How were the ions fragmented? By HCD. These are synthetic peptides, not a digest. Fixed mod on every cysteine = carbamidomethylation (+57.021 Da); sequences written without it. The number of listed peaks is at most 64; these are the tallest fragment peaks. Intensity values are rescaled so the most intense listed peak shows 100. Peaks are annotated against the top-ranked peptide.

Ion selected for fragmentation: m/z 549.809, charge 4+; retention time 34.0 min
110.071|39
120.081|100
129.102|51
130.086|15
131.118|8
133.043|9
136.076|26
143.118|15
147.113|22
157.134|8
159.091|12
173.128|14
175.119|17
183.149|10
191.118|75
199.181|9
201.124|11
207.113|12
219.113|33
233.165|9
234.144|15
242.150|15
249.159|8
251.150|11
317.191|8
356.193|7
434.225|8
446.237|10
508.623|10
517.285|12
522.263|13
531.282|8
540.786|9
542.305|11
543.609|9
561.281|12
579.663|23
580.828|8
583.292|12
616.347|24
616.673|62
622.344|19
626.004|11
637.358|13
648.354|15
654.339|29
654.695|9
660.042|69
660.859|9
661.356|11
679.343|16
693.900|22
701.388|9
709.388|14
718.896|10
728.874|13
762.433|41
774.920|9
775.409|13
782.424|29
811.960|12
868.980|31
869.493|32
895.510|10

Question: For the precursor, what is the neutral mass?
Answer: Evaluating 4 × (m/z − 1.00728) gives 2195.207 Da.

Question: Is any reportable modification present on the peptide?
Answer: The answer is no.

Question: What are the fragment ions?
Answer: y1 +R at 175.119, y3 +AA at 317.191, y4 +E at 446.237, y5 +H at 583.292, y6 +A at 654.339, y7 +K at 782.424, y8 +L at 895.510, y10++ +QH at 580.828, y11++ +L at 637.358, y12++ +L at 693.900, y13++ +H at 762.433, y13+++ at 508.623, y14++ +V at 811.960, y15++ +N at 868.980, y15+++ at 579.663, y16+++ +Q at 622.344, y17+++ +L at 660.042, b2 +AF at 219.113, a2 at 191.118, int. LQ at 242.150, int. HL at 251.150, int. LQN at 356.193, immonium H at 110.071, immonium F at 120.081

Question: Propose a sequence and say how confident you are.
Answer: AFLQNVHLLQHLKAHEAAR (99%)

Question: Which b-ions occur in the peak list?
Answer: b2.

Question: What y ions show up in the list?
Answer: y1, y3, y4, y5, y6, y7, y8, y10, y11, y12, y13, y14, y15, y16 and y17.

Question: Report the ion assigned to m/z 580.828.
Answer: m/z 580.828 is identified as y10++, representing the last 10 residues (QHLKAHEAAR), charge 2+.

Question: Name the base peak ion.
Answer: For m/z 120.081, the assignment is immonium F: the immonium ion of phenylalanine.